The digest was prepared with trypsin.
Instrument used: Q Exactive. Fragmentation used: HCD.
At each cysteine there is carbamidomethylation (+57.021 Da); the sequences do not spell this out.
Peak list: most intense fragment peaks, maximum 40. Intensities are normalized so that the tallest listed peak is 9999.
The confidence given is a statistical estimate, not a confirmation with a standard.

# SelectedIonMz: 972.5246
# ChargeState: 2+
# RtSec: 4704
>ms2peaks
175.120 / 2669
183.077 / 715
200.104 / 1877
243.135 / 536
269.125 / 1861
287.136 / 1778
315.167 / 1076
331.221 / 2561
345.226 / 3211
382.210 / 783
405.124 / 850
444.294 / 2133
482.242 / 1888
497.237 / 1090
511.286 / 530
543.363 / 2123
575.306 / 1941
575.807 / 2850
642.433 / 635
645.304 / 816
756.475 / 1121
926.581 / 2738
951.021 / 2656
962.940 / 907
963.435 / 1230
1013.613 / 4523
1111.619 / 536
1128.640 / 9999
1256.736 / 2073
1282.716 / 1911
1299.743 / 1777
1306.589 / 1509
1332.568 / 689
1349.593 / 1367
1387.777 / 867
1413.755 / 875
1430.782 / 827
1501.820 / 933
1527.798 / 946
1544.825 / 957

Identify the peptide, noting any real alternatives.
AQSLNMK(carb)DSGLNVVVGLR
Reliability: 0.90

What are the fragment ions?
[(175.120, "y1"), (345.226, "y3"), (444.294, "y4"), (543.363, "y5"), (642.433, "y6"), (756.475, "y7"), (926.581, "y9"), (1013.613, "y10"), (1128.640, "y11"), (1299.743, "y12"), (1430.782, "y13"), (1544.825, "y14"), (200.104, "b2"), (287.136, "b3"), (645.304, "b6"), (1111.619, "y11-NH3"), (1282.716, "y12-NH3"), (1413.755, "y13-NH3"), (1527.798, "y14-NH3"), (183.077, "b2-NH3"), (269.125, "b3-H2O"), (382.210, "b4-H2O"), (497.237, "b5-NH3"), (315.167, "int(SLN)")]

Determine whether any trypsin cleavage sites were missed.
There are none.

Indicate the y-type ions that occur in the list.
y1, y3, y4, y5, y6, y7, y9, y10, y11, y12, y13 and y14.

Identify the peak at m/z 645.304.
At m/z 645.304: b6, corresponding to the first 6 residues (AQSLNM), charge 1+.